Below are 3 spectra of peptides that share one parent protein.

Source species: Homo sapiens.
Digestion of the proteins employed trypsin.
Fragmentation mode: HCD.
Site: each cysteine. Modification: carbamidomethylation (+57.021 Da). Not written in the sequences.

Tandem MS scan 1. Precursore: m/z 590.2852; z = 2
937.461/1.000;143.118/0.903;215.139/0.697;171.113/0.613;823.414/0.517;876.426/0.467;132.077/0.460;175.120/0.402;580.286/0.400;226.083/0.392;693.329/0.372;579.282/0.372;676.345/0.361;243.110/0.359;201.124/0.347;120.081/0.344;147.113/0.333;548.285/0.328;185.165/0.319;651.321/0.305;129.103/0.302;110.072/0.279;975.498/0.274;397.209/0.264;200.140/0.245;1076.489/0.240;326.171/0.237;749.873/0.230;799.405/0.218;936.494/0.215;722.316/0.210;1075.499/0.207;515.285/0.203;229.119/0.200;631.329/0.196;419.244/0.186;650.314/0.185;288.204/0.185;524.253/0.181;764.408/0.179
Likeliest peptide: NQNFQEMLR
Confidence in the match: very high
Peaks accounted for: immonium F at 120.081; y1 at 175.120; b2-NH3 at 226.083; b2 at 243.110; y2 at 288.204; y3 at 419.244; y8-H2O²⁺ at 524.253; y4 at 548.285; y5 at 676.345; y6 at 823.414; y7 at 937.461

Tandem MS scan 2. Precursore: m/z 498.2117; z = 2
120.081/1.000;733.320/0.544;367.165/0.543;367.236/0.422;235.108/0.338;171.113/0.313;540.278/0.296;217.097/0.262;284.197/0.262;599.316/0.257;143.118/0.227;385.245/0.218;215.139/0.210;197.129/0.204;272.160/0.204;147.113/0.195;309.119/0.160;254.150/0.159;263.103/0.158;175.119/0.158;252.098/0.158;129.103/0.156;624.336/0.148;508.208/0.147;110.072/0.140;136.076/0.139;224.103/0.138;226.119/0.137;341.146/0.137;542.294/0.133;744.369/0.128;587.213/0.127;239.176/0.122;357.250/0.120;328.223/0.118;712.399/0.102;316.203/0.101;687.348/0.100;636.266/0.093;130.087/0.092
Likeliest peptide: FDPQDMDK
Confidence in the match: very high
Peaks accounted for: immonium F at 120.081; y1-H2O at 129.103; y1-NH3 at 130.087; y1 at 147.113; a2 at 235.108; b2 at 263.103; internal-DPQ at 341.146; y6²⁺ at 367.165; y4 at 508.208; internal-PQDMD at 587.213; y5 at 636.266; y6 at 733.320

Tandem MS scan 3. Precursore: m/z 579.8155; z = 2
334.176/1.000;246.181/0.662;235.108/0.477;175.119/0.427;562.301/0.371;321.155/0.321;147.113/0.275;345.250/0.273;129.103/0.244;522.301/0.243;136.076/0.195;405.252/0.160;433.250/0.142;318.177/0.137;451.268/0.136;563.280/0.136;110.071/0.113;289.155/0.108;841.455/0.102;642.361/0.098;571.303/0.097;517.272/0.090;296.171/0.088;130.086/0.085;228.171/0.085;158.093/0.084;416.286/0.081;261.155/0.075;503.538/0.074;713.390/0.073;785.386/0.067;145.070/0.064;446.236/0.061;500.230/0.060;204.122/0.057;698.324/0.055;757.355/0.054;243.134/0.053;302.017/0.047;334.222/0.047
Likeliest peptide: DRGTIVAQGGGK
Confidence in the match: very high
Peaks accounted for: y1-H2O at 129.103; y1-NH3 at 130.086; y1 at 147.113; y3 at 261.155; y4 at 318.177; y5 at 446.236; y6 at 517.272; y11²⁺ at 522.301; precursor-NH3²⁺ at 571.303; b6 at 642.361; b7 at 713.390; b8 at 841.455

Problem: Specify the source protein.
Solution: Protein unc-45 homolog B (UNC45B, Q8IWX7).

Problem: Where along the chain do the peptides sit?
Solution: NQNFQEMLR (110-118), FDPQDMDK (387-394), DRGTIVAQGGGK (666-677).

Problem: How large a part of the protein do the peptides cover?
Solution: 29 of 931 residues (3%).